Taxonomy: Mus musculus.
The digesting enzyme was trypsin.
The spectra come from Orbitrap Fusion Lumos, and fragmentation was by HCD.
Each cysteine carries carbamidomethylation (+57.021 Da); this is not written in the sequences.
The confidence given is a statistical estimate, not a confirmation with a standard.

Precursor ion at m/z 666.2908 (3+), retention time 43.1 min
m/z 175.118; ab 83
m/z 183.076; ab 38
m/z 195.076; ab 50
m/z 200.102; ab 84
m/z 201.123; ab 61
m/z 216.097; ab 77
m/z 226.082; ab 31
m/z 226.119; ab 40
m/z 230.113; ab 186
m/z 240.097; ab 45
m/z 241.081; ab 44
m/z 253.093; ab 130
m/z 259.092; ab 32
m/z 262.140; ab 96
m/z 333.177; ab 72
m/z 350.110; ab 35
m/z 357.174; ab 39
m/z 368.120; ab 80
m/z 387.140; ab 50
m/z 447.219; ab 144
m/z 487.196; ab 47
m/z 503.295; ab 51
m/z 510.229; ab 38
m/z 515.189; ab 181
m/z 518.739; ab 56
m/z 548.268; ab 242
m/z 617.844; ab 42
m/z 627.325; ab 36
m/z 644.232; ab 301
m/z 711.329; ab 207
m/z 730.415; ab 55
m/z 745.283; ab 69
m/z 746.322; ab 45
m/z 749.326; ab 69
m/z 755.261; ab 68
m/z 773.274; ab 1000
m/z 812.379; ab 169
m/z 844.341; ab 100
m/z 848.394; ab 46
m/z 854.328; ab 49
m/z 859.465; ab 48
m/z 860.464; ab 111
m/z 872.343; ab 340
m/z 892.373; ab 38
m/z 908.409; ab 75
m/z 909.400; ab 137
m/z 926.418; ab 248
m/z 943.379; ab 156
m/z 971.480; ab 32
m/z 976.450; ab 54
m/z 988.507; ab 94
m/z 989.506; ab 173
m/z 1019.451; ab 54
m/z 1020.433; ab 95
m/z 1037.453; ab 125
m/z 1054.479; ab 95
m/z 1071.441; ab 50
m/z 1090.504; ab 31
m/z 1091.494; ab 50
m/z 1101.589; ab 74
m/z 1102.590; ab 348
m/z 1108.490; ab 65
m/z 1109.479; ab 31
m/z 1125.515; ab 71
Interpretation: HDDFEEVAQNTYTNADK, almost certain, 99%
Formula: C84H121N23O34
Calculated monoisotopic mass: 1995.8446 Da
Error: +3.0 ppm
Explained intensity: 67%
Cleavages seen: 14 of 16
From protein: Kalirin (Kalrn, A2CG49)
Protein positions: 562-578
Species: Mus musculus
Residues whose order the peaks leave open: H1-D2, D16-K17
Assigned peaks:
m/z 262.140: y2
m/z 333.177: y3
m/z 447.219: y4
m/z 548.268: y5
m/z 711.329: y6
m/z 812.379: y7
m/z 926.418: y8
m/z 1054.479: y9
m/z 1125.515: y10
m/z 253.093: b2
m/z 368.120: b3
m/z 515.189: b4
m/z 644.232: b5
m/z 773.274: b6
m/z 387.140: b6 2+
m/z 872.343: b7
m/z 943.379: b8
m/z 1071.441: b9
m/z 908.409: y8-H2O
m/z 909.400: y8-NH3
m/z 1037.453: y9-NH3
m/z 518.739: y9-H2O 2+
m/z 1108.490: y10-NH3
m/z 350.110: b3-H2O
m/z 755.261: b6-H2O
m/z 854.328: b7-H2O
m/z 487.196: a4
m/z 745.283: a6
m/z 200.102: int(AQ)
m/z 216.097: int(NT)
m/z 241.081: int(EE-H2O)
m/z 259.092: int(EE)